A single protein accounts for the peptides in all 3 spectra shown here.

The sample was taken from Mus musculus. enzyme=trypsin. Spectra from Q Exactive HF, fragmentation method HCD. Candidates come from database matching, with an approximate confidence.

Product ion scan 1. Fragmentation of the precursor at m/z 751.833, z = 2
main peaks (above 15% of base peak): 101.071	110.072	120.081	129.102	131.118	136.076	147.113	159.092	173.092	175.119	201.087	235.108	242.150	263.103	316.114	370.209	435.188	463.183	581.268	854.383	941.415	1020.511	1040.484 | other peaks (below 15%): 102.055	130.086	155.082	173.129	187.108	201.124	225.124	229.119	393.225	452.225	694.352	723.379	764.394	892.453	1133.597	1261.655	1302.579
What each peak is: y(1) +R = 175.12, y(3) +NY = 452.23, y(4) +E = 581.27, y(5) +I = 694.35, y(6) +C[+57.0215] = 854.38, y(7) +S = 941.42, y(8) +V = 1040.48, y(10) +DF = 1302.58, b(2) +AE = 201.09, b(3) +D = 316.11, b(4) +F = 463.18, a(2) = 173.09, a(4) = 435.19, internal-VS = 187.11, internal-DF-CO = 235.11, internal-DF = 263.10, imm. E = 102.06, imm. F = 120.08, imm. Y = 136.08
Top candidate: AEDFVSC[+57.0215]IENYR (confident)

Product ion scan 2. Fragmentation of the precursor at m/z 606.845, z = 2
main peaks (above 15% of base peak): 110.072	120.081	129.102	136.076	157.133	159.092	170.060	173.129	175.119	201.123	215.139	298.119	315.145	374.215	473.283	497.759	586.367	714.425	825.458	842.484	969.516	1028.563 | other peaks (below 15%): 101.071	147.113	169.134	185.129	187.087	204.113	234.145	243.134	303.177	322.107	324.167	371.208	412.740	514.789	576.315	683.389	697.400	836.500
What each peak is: y(1) +R = 175.12, y(2) +Q = 303.18, y(3) +A = 374.22, y(4) +V = 473.28, y(5) +L = 586.37, y(6) +Q = 714.43, y(7) +Q = 842.48, y(8) +W = 1028.56, y(8) 2+ = 514.79, b(2) +AL = 185.13, b(3) +W = 371.21, y(6)-NH3 = 697.40, y(7)-NH3 = 825.46, a(2) = 157.13, internal-WQ = 315.15, imm. Q = 101.07, imm. W = 159.09
Top candidate: ALWQQLVAQR (confident)

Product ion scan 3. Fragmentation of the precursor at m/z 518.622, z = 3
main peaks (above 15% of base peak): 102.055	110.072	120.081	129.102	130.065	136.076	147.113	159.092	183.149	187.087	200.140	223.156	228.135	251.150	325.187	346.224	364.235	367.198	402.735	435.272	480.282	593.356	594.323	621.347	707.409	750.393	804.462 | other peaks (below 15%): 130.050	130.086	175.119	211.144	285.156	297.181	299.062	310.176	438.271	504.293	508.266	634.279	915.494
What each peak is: y(1) +K = 147.11, y(2) +Y = 310.18, y(3) +G = 367.20, y(4) +L = 480.28, y(5) +N = 594.32, y(6) +L = 707.41, y(7) +P = 804.46, y(7) 2+ = 402.74, b(2) +HL = 251.15, b(3) +L = 364.24, b(4) +A = 435.27, b(5) +W = 621.35, b(6) +E = 750.39, y(1)-H2O = 129.10, y(1)-NH3 = 130.09, y(8)-H2O = 915.49, b(3)-H2O = 346.22, a(2) = 223.16, a(5) = 593.36, internal-PL-CO = 183.15, internal-LN-CO = 200.14, internal-PL = 211.14, internal-LN = 228.14, internal-NLG = 285.16, internal-PLN = 325.19, internal-PLNL = 438.27, imm. E = 102.06, imm. H = 110.07, imm. Y = 136.08, imm. W = 159.09
Top candidate: HLLAWEPLNLGYK (confident)

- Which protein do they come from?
  WD repeat- and FYVE domain-containing protein 4 (Wdfy4, E9Q2M9).